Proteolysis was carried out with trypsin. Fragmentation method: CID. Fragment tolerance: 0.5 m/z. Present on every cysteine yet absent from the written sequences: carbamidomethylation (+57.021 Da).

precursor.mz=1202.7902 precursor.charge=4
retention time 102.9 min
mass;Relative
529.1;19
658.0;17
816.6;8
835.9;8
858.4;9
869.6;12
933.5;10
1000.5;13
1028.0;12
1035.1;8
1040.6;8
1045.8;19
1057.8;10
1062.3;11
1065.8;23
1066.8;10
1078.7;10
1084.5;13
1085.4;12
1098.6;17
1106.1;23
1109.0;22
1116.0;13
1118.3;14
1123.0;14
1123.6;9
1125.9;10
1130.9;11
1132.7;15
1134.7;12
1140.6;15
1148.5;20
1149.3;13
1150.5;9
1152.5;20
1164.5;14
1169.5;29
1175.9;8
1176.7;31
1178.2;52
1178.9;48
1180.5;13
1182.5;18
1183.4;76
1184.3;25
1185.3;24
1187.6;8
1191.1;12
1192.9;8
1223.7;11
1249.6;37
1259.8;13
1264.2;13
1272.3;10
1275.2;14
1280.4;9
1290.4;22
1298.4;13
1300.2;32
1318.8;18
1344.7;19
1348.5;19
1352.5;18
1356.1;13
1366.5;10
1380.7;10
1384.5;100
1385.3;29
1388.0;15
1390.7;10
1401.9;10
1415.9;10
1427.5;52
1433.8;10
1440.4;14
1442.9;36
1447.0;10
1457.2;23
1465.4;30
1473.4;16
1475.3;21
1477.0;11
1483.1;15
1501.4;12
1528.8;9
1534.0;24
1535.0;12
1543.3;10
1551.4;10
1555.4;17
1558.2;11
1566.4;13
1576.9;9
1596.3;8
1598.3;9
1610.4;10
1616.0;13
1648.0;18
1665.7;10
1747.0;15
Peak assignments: y7 at 858.4, y9 at 1084.5, y20^2+ at 1290.4, y30^3+ at 1300.2, y33^3+ at 1384.5, y34^3+ at 1427.5, y35^3+ at 1465.4, y23^2+ at 1477.0, b25^2+ at 1576.9, y25^2+ at 1616.0, y27^2+ at 1747.0
Rank 1: [Acetyl]-MNQIEPGVQYNYVYDEDEYMIQEEEWDRDLLLDPAWEK (prob. 90%)
Mods: acetylation on the N-terminus | Molecular formula: C215H307N49O73S2 | Matched intensity: 18% | Measured neutral mass: 4807.132 Da | Order not shown by the fragments: M1-Q3, P6-V8, Q9-N11, Y12-V13, Y14-D15, E16-E18, Y19-E25, W26-D29, L32-K38